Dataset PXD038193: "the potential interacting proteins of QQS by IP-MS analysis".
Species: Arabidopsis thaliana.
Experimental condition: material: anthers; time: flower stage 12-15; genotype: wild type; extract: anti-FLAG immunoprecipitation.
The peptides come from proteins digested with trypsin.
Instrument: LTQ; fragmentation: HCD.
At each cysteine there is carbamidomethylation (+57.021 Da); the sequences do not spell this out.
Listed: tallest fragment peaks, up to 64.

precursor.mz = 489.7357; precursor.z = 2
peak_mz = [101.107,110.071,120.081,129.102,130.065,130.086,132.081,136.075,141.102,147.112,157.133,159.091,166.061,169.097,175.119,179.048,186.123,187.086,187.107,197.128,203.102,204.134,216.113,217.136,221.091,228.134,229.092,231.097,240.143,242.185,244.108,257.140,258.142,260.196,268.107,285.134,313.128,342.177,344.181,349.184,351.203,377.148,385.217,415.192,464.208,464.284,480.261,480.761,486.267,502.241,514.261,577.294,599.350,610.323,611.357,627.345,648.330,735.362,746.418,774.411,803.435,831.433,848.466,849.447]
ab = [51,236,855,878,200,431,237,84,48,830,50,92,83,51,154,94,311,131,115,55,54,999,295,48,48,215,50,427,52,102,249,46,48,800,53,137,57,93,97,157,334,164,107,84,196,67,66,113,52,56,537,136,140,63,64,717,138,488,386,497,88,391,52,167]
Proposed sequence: GWSAIDSSR - 90%
Modified residues: none
Formula: C41H63N13O15
Theoretical neutral mass: 977.4567 Da
Precursor mass error: +0.2 ppm
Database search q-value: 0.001
Precursor neutral mass: 977.457 Da
Labelled peaks: immonium W = 159.091, y1 = 175.119, a2 = 216.113, b2 = 244.108, b3-H2O = 313.128, y3 = 349.184, y4 = 464.208, y5 = 577.294, y6 = 648.330, y7 = 735.362